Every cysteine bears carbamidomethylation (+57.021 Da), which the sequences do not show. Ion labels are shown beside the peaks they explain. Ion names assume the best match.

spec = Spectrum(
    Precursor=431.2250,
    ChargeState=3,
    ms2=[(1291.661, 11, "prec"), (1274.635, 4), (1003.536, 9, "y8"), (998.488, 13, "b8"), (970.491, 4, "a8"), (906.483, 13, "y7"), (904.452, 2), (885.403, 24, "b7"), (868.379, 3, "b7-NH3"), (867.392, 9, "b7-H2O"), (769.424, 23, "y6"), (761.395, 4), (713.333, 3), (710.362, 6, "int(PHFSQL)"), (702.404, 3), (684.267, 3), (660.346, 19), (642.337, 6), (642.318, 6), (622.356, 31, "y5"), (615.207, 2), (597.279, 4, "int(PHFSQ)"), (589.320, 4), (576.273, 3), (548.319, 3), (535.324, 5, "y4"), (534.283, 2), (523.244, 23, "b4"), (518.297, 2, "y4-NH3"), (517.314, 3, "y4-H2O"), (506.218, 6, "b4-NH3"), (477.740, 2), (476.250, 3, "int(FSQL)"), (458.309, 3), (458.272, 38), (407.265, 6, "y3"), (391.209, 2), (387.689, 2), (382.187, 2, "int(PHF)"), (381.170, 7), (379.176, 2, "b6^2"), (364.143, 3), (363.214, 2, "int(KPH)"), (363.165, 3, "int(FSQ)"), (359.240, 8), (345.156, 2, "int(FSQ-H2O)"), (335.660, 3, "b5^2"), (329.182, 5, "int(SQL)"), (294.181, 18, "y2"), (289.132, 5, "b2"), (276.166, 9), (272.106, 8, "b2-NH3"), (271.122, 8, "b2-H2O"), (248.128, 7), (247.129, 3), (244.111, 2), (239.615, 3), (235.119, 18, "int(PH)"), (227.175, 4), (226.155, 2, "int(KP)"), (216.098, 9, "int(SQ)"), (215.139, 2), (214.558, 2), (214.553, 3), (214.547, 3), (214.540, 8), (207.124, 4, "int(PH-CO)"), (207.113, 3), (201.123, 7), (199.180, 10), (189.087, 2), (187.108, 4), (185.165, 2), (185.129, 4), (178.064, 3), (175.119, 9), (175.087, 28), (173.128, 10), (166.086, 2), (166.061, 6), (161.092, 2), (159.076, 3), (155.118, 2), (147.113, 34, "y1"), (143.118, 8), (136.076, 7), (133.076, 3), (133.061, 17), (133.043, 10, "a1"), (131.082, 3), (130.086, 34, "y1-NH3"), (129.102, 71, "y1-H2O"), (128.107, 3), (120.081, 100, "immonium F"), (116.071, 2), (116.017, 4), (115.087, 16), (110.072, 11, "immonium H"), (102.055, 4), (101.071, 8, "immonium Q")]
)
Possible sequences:
- CKPHFSQLFK, probability 0.99
Elemental formula: C60H90N16O14S | Cleavages seen: 8 of 9 | Residues the ladder does not order: C1-K2

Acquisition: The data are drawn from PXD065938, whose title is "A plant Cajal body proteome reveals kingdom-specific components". Organism: Nicotiana benthamiana. Sample conditions: material: leaf; extract: streptavidin-enriched biotinylated proteins; treatment: biotin labelling; method: Q Exactive HF, top7; pooled peak list. The protein sample was treated with trypsin for digestion. These are deconvoluted peaks, so an ion of higher charge, the precursor included, can appear at its 1+ m/z.